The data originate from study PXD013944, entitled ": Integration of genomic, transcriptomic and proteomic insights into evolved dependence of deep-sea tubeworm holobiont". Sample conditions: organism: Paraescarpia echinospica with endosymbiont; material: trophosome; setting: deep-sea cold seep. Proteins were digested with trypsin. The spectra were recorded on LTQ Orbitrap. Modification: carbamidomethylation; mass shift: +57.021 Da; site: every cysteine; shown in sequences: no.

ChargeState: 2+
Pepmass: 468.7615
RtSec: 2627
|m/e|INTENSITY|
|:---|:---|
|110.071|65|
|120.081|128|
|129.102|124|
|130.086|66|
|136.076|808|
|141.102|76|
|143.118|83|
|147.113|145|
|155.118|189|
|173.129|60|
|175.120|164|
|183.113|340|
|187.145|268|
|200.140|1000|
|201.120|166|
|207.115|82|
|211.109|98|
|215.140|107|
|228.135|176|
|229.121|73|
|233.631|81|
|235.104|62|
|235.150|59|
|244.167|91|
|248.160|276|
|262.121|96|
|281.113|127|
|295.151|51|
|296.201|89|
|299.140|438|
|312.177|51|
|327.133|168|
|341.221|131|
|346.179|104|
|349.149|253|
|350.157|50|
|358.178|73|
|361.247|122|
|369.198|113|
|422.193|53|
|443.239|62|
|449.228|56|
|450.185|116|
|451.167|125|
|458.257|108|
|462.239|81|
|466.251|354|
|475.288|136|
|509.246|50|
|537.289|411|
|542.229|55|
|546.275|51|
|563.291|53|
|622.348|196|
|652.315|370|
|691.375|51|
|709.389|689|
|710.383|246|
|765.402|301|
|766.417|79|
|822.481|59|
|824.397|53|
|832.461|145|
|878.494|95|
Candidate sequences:
1. NLSFNLTK | 0.99
Elemental formula: C42H69N11O13; Calculated monoisotopic mass: 935.5076 Da; Intensity explained: 35%; Bond coverage: 7 of 7; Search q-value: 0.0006; Observed mass: 935.508 Da; Order not shown by the fragments: none
Matched peaks: 120.081 immonium F, 129.102 y1-H2O, 130.086 y1-NH3, 147.113 y1, 200.140 a2, 211.109 b2-NH3, 228.135 b2, 248.160 y2, 349.149 int SFN, 361.247 y3, 458.257 y4-NH3, 462.239 b4, 475.288 y4, 622.348 y5, 691.375 y6-H2O, 709.389 y6, 822.481 y7
Probable second peptide in the scan: YYVTIIDAPGHR [z=3] - 175.120 y1, 312.177 y2, 327.133 b2, 369.198 y3, 466.251 y4, 537.289 y5, 652.315 y6, 765.402 y7